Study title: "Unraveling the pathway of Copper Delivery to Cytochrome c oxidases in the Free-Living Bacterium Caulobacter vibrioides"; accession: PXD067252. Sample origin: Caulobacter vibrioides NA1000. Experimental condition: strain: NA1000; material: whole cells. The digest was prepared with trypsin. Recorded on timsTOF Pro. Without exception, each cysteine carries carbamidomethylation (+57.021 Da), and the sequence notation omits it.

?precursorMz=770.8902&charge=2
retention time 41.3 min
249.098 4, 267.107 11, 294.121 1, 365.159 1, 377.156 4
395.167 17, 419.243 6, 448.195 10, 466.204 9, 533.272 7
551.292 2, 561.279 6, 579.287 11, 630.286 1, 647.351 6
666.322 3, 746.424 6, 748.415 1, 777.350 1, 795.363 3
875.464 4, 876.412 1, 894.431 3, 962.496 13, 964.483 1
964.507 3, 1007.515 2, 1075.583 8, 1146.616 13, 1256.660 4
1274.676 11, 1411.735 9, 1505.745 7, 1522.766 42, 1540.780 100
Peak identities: 249.098 -> b(2)-H2O+ | 267.107 -> b(2)+ | 377.156 -> b(3)-H2O+ | 395.167 -> b(3)+ | 419.243 -> y(3)+ | 448.195 -> b(4)-H2O+ | 466.204 -> b(4)+ | 551.292 -> a(5)+ | 561.279 -> b(5)-H2O+ | 579.287 -> b(5)+ | 647.351 -> y(5)+ | 666.322 -> b(6)+ | 746.424 -> y(6)+ | 777.350 -> b(7)-H2O+ | 795.363 -> b(7)+ | 875.464 -> y(7)+ | 876.412 -> b(8)-H2O+ | 894.431 -> b(8)+ | 962.496 -> y(8)+ | 1007.515 -> b(9)+ | 1075.583 -> y(9)+ | 1146.616 -> y(10)+ | 1256.660 -> y(11)-H2O+ | 1274.676 -> y(11)+ | 1411.735 -> y(12)+ | 1540.780 -> p+
Sequence: EHQALSEVLDLMR
Confidence: very strong, 99%
Runners-up: none close
PTMs: none | Chemical formula: C65H109N19O22S | Monoisotopic mass: 1539.7715 Da | Error: -3.7 ppm | Bond coverage: 10 of 12 | From protein: Uncharacterized protein (CCNA_02774, A0A0H3C9Y6) | Position in protein: 81-93